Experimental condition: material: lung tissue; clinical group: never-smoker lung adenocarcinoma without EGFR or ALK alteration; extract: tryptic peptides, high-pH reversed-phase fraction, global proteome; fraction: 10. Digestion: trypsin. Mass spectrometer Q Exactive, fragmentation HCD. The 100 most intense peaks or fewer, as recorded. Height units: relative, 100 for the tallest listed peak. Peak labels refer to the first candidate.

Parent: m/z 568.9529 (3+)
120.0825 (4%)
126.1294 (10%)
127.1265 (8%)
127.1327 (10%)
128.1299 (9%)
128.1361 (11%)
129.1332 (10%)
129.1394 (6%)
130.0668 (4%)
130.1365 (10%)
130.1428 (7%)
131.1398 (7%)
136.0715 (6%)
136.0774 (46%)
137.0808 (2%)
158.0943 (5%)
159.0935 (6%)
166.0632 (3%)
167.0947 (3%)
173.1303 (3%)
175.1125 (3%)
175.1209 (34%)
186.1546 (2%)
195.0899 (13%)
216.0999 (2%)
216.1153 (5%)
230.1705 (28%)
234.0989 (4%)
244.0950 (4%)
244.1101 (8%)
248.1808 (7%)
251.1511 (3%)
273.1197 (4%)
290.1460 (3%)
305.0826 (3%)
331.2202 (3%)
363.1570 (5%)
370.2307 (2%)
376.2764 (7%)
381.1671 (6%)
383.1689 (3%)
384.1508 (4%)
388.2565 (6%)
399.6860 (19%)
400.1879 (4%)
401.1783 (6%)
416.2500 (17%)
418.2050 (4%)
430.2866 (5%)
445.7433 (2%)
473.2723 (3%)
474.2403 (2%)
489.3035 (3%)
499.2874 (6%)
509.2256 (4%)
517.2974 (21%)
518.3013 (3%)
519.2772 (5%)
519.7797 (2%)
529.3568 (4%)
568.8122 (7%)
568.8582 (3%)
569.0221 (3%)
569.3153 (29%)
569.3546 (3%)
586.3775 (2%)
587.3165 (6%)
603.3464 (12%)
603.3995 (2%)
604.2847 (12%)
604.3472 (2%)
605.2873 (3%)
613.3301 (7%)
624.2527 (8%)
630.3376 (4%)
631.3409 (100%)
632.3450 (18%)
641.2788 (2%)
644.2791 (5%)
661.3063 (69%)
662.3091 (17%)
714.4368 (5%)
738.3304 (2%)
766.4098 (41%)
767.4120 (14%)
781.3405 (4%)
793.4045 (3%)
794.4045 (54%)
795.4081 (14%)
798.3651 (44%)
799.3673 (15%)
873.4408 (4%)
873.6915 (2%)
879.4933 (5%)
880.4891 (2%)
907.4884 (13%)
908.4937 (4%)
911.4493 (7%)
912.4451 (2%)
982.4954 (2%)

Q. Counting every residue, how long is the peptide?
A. Residue count: 11.

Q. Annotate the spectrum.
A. 631.3409: b3, 661.3063: y5, 794.4045: b4, 136.0774: immonium Y, 798.3651: y6, 766.4098: a4, 175.1209: y1, 230.1705: intact tag, 517.2974: b2, 399.6860: y6++, 632.3450: b3 13C, 662.3091: y5 13C, 416.2500: b1, 799.3673: y6 13C, 795.4081: b4 13C, 767.4120: a4 13C, 907.4884: b5, 195.0899: internal HG, 604.2847: y4, 603.3464: a3, 128.1361: tag reporter, 129.1332: tag reporter, 130.1365: tag reporter, 127.1327: tag reporter, 126.1294: tag reporter, 128.1299: tag reporter, 127.1265: tag reporter, 244.1101: internal GW, 911.4493: y7, 131.1398: tag reporter, 130.1428: tag reporter, 613.3301: b3-H2O, 499.2874: b2-H2O, 159.0935: immonium W, 129.1394: tag reporter, 401.1783: y3-NH3, 381.1671: internal HGW, 388.2565: a1, 879.4933: a5, 216.1153: internal GW-CO, 158.0943: y1-NH3, 644.2791: y5-NH3, 908.4937: b5 13C, 418.2050: y3, 781.3405: y6-NH3, 400.1879: y6++ 13C, 509.2256: internal HGWQ, 273.1197: y2-NH3, 244.0950: internal QD, 251.1511: internal IH, 290.1460: y2, 489.3035: a2, 167.0947: internal HG-CO, 605.2873: y4 13C, 518.3013: b2 13C, 137.0808: immonium Y 13C, 216.0999: internal TN, 880.4891: a5 13C, 912.4451: y7 13C, 604.3472: a3 13C

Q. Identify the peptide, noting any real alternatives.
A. [TMT6plex]-WTNYIHGWQDR
ID confidence: 0.99

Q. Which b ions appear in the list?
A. b1, b2, b3, b4 and b5.

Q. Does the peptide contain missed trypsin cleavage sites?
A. There are none.

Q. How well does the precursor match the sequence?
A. m/z (calc) = 568.9530; error = -0.2 ppm.

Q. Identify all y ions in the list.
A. y1, y2, y3, y4, y5, y6 and y7.